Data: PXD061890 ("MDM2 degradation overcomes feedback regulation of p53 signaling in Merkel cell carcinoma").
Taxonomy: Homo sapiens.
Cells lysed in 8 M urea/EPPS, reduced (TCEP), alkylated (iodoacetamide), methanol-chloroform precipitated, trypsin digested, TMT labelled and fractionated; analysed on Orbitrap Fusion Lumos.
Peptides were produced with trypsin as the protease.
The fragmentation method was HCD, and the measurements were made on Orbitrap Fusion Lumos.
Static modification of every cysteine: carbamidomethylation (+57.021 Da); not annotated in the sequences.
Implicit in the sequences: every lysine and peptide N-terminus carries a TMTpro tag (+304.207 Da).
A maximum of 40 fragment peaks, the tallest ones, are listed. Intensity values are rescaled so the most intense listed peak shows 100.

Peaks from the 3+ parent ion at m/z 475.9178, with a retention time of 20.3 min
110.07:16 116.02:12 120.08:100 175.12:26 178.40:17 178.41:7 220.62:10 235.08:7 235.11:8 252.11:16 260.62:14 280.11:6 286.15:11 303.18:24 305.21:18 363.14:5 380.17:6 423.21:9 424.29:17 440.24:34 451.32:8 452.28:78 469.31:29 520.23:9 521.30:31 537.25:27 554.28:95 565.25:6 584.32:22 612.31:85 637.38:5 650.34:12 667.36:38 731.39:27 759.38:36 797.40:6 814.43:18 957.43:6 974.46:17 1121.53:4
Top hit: FCFINHQR [confident]
Modified residues: only the fixed ones
Molecular formula: C58[13C]7H97N17[15N]2O15S
Theoretical neutral mass: 1424.7308 Da
Explained intensity: 82%
Bond coverage: 7 of 7
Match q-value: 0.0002
Measured neutral mass: 1424.732 Da
Stretches of unproven order: none
Interpreted peaks:
110.07	imm H
120.08	imm F
175.12	y1
220.62	y3++
252.11	internal-NH
286.15	y2-NH3
303.18	y2
305.21	tag ion
380.17	internal-NHQ
423.21	y3-NH3
424.29	a1
440.24	y3
452.28	b1
537.25	y4-NH3
554.28	y4
584.32	a2
612.31	b2
650.34	y5-NH3
667.36	y5
731.39	a3
759.38	b3
797.40	y6-NH3
814.43	y6
957.43	y7-NH3
974.46	y7